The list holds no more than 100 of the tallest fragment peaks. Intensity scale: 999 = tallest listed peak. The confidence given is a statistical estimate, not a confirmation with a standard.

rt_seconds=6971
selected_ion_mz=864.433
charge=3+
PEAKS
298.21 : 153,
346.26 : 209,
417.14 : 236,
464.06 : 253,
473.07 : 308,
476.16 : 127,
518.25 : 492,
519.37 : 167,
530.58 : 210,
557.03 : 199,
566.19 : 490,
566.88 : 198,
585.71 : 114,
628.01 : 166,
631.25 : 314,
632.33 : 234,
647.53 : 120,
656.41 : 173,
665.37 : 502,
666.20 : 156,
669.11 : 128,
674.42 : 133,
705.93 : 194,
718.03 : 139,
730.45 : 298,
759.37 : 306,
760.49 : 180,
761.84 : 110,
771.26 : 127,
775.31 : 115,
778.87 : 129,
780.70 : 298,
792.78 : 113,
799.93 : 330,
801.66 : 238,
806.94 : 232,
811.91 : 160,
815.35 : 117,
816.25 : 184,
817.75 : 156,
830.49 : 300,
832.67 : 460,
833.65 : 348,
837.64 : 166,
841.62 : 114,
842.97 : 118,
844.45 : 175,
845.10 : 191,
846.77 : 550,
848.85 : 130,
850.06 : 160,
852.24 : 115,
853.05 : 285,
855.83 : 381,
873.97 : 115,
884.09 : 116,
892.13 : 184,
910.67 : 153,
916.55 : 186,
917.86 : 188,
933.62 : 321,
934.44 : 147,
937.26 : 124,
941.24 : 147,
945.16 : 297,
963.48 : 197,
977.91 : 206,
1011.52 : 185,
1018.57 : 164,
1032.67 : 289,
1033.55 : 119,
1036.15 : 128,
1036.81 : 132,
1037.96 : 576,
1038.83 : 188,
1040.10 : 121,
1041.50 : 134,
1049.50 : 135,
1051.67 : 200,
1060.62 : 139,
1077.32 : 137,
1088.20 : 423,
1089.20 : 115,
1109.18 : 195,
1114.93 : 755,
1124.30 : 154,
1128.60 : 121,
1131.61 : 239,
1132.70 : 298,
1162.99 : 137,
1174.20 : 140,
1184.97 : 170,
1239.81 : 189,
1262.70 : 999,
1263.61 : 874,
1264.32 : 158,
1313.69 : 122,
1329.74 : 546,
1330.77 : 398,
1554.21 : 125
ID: (tmt)-ALESESVDAMPAEVSSQLTANGR, 99%
Modified residues: a TMT 6/10/11-plex tag on the N-terminus | Monoisotopic mass: 2590.2748 Da | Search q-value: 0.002 | From protein: Membrane-associated protein (PAPYR_1043, A0ABQ8UVC9) | Protein's organism: Paratrimastix pyriformis | Specificity: one end was not made by the enzyme | Order not fixed by the main ion series: A1-D8, P11-E13, S15-Q17, N21-R23
Peak labels: 346.26 y3 | 417.14 y4 | 518.25 y5 | 519.37 y5 isotope | 631.25 y6 | 665.37 y13^2+ | 759.37 y7 or b5 | 780.70 b13^2+ | 846.77 y8 or b6 | 933.62 y9 | 934.44 y9 isotope | 1032.67 y10 | 1033.55 y10 isotope | 1037.96 b18^2+ | 1060.62 b8 | 1088.20 b19^2+ | 1114.93 b20-H2O^2+ | 1131.61 b9 | 1262.70 b10 | 1263.61 b10 isotope | 1329.74 y13 | 1330.77 y13 isotope

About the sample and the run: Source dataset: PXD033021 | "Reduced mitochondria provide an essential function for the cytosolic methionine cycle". Origin (species): Paratrimastix pyriformis. The proteins underwent trypsin digestion. Acquisition details: instrument Orbitrap Fusion, fragmentation CID. Expect fragment mass errors of up to 0.5 m/z.